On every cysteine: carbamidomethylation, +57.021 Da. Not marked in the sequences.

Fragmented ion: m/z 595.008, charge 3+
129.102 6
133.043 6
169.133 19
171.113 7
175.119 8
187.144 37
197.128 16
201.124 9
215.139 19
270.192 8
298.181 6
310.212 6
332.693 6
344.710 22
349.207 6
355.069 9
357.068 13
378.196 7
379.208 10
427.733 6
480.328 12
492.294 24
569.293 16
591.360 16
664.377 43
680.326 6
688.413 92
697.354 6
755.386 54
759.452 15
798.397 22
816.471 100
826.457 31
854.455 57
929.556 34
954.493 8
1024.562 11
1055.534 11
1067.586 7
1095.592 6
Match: RLPLDCVIGAPVLFGR - confident
Mods: only the fixed ones; Formula: C81H135N23O20S; Calculated mass: 1781.9974 Da; Intensity explained: 72%; Backbone bonds with an ion: 12 of 15; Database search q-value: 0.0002; Observed mass: 1782.002 Da; Residues whose order the peaks leave open: R1-L2, P3-L4, F14-G15
Fragment ions:
133.04,imm(C(cam))
169.13,PV-CO internal
171.11,IG internal
175.12,y1
197.13,PV internal
270.19,b2
298.18,b5++
310.21,PVL internal
344.71,y6++
378.20,b6++
379.21,y3
427.73,b7++
480.33,b4
492.29,y4
591.36,y5
688.41,y6
755.39,b6
759.45,y7
816.47,y8
826.46,a7
854.46,b7
929.56,y9
1024.56,b9
1095.59,b10

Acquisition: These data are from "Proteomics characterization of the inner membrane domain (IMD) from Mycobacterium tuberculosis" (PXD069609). Organism of origin: Mycobacterium tuberculosis TBR27. Enzyme used for proteolysis: trypsin. Run on Q Exactive.